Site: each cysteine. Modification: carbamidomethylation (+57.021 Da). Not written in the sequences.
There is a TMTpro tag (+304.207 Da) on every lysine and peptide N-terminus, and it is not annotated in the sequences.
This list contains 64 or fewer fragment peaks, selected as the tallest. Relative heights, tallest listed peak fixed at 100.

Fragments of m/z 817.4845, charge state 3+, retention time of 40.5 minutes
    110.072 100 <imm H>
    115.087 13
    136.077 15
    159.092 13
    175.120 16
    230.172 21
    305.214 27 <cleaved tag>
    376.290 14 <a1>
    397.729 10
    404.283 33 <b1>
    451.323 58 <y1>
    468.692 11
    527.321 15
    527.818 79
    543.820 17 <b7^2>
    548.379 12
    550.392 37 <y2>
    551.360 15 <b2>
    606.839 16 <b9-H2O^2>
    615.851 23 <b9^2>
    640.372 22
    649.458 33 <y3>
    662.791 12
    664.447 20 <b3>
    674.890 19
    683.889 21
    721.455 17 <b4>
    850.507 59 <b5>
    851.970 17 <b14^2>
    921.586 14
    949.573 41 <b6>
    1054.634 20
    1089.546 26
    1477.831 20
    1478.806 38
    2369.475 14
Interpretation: VFLGEVHSGVSGTQVVVK
How sure: confident
Calculated mass: 2449.4190 Da | Bond coverage: 12 of 17 | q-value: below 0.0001 | Protein: Serine/threonine-protein kinase LMTK1 (Aatk, Q80YE4) | Position in protein: 140-157 | Organism: Mus musculus

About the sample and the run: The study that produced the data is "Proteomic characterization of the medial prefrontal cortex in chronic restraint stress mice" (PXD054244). Taxon: Mus musculus. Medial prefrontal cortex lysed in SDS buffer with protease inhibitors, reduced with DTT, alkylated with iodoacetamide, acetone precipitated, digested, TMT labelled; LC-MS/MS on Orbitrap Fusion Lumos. Recorded for this sample: material: medial prefrontal cortex. Digestion protease: trypsin. Mass spectrometer used: Orbitrap Fusion Lumos.